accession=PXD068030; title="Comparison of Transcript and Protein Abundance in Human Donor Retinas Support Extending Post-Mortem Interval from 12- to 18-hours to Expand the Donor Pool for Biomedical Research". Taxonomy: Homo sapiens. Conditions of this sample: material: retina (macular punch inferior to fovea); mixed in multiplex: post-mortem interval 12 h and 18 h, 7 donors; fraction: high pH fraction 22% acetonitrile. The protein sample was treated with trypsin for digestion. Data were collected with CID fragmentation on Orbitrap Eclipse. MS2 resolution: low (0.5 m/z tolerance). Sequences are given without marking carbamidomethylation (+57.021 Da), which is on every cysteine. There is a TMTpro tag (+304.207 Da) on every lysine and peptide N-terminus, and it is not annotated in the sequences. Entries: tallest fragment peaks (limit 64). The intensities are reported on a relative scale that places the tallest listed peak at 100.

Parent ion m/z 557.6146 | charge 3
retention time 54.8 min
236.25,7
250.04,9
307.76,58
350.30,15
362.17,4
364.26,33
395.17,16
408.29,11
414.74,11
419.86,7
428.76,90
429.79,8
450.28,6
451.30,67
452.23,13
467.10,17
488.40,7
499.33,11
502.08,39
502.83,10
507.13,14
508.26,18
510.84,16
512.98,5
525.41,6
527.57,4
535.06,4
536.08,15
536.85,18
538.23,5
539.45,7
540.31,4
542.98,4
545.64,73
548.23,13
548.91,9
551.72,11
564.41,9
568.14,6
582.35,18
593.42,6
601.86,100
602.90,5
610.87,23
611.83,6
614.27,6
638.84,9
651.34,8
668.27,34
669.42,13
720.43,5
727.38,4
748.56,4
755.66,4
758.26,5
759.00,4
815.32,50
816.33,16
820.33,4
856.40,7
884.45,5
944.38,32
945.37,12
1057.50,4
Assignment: GHDLEFCLYGR
Probability correct: 99%
Not ruled out: none close
Modifications: only the fixed ones
Molecular formula: C68[13C]7H112N18[15N]2O21S
Monoisotopic mass: 1669.8207 Da
Explained intensity: 48%
Bond coverage: 9 of 10
Residues whose order the peaks leave open: G10-R11
Fragment annotation:
y3: 395.17
y4: 508.26
y5: 668.27
y6: 815.32
y6^2: 408.29
y7: 944.38
y8: 1057.50
b1: 362.17
b2: 499.33
b2^2: 250.04
b3: 614.27
b3^2: 307.76
b4: 727.38
b4^2: 364.26
b5: 856.40
b5^2: 428.76
b6^2: 502.08
b7^2: 582.35
b8^2: 638.84
b9^2: 720.43
precursor-18^3: 551.72
y5 iso1: 669.42
y6 iso1: 816.33
y7 iso1: 945.37